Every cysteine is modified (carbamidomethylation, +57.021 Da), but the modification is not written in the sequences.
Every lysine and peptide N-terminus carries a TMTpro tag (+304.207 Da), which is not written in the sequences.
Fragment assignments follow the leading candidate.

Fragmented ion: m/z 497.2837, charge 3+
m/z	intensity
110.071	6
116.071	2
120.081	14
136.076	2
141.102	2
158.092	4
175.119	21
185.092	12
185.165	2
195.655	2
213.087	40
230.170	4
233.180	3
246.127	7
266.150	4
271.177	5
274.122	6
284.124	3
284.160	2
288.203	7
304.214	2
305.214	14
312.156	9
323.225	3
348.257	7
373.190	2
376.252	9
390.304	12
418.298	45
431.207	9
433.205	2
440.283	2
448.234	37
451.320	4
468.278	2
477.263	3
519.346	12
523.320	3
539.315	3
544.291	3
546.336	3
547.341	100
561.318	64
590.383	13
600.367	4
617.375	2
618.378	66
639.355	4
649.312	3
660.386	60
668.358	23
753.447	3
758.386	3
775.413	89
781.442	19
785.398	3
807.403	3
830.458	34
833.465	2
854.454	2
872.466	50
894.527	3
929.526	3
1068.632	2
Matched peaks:
175.119 y1 +R
288.203 y2 +L
448.234 y3 +C
561.318 y4 +L
660.386 y5 +V
775.413 y6 +D
872.466 y7 +P
418.298 b1 +L
547.341 b2 +E
618.378 b3 +A
830.458 b5 +PD
929.526 b6 +V
158.092 y1-NH3
271.177 y2-NH3
431.207 y3-NH3
544.291 y4-NH3
758.386 y6-NH3
854.454 y7-H2O
600.367 b3-H2O
390.304 a1
519.346 a2
590.383 a3
185.092 int PD-CO
213.087 int PD
246.127 int LC-CO
274.122 int LC
284.124 int APD
312.156 int PDV
373.190 int VLC
305.214 intact tag
Assignment: LEAPDVLCLR, probability 0.99
Mods: only the fixed ones
Theoretical neutral mass: 1488.8295 Da
Mass error: -0.1 ppm
Share of listed intensity explained: 83%
Organism: Rattus norvegicus
Precursor neutral mass: 1488.829 Da
Order not shown by the fragments: none

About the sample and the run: Organism of origin: Rattus norvegicus. Sample details: material: hippocampus; time: aged (70 weeks old at start); tmt mix: ethanol gavage and water gavage rats; fraction: 3. The digestion used trypsin. The spectra were recorded on Q Exactive HF.